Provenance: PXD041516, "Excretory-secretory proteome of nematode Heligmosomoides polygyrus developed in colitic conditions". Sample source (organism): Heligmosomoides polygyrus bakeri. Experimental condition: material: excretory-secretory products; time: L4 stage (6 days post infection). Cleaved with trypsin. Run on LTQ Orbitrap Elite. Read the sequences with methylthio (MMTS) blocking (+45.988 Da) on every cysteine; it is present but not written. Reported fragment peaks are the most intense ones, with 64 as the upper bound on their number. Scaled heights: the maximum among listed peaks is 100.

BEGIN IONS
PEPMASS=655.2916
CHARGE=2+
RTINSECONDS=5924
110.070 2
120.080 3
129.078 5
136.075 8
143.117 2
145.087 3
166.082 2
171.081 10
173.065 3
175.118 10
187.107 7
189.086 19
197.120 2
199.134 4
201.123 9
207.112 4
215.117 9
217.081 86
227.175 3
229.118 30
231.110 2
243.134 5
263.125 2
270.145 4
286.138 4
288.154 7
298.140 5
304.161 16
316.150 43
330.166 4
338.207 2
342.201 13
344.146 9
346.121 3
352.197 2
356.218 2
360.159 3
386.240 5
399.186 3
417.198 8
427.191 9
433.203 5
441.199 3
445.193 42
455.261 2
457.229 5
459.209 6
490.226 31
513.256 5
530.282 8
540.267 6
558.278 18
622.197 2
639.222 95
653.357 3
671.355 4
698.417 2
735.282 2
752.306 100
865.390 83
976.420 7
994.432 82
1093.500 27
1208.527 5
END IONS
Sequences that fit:
#1 TDVELLCGEER, probability 99%
PTMs: only the fixed ones
Elemental formula: C52H88N14O21S2
Error: -0.3 ppm
Bond coverage: 10 of 10
Assigned peaks: 175.12 [y1+] | 189.09 [a2+] | 201.12 [int. VE-CO] | 217.08 [b2+] | 227.18 [int. LL] | 229.12 [int. VE] | 243.13 [int. EL] | 288.15 [a3+] | 298.14 [b3-H2O+] | 304.16 [y2+] | 316.15 [b3+] | 338.21 [int. ELL-H2O] | 342.20 [int. VEL] | 344.15 [int. DVE] | 356.22 [int. ELL] | 417.20 [a4+] | 433.20 [y3+] | 445.19 [b4+] | 457.23 [int. DVEL] | 490.23 [y4+] | 530.28 [a5+] | 540.27 [b5-H2O+] | 558.28 [b5+] | 622.20 [y5-NH3+] | 639.22 [y5+] | 671.36 [b6+] | 735.28 [y6-NH3+] | 752.31 [y6+] | 865.39 [y7+] | 976.42 [y8-H2O+] | 994.43 [y8+] | 1093.50 [y9+] | 1208.53 [y10+]